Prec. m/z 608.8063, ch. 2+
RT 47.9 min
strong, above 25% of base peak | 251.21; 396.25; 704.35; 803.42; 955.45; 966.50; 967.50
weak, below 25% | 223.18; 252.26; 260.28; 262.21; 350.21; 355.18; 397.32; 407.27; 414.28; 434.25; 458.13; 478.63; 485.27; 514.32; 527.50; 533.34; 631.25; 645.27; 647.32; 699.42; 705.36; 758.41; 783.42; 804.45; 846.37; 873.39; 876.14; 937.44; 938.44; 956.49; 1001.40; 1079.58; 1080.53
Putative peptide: HLYVGNVGDSR [99%]
Formula: C52H81N17O17
Theoretical neutral mass: 1215.5996 Da
Precursor mass error: -1.3 ppm
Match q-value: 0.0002
Residues the ladder does not order: G8-D9, S10-R11
Annotated peaks: 223.18: a2+, 251.21: b2+, 262.21: y2+, 396.25: b3-H2O+, 397.32: b3-H2O+ iso1, 414.28: b3+, 434.25: y4+, 485.27: a4+, 533.34: y5+, 647.32: y6+, 704.35: y7+, 705.36: y7+ iso1, 783.42: b7+, 803.42: y8+, 804.45: y8+ iso1, 937.44: b9-H2O+, 955.45: b9+, 956.49: b9+ iso1, 966.50: y9+, 967.50: y9+ iso1, 1079.58: y10+, 1080.53: y10+ iso1

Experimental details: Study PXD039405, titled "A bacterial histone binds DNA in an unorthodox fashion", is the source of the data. Sample conditions: organism: Bdellovibrio bacteriovorus; material: cells; extract: sucrose gradient top fraction (soluble cytosolic proteins); method: LTQ Orbitrap Velos, CID, 120 min stepped gradient. The proteins underwent trypsin digestion. Fragmentation method: CID. Fragments were measured at unit resolution, so match them within 0.5 m/z.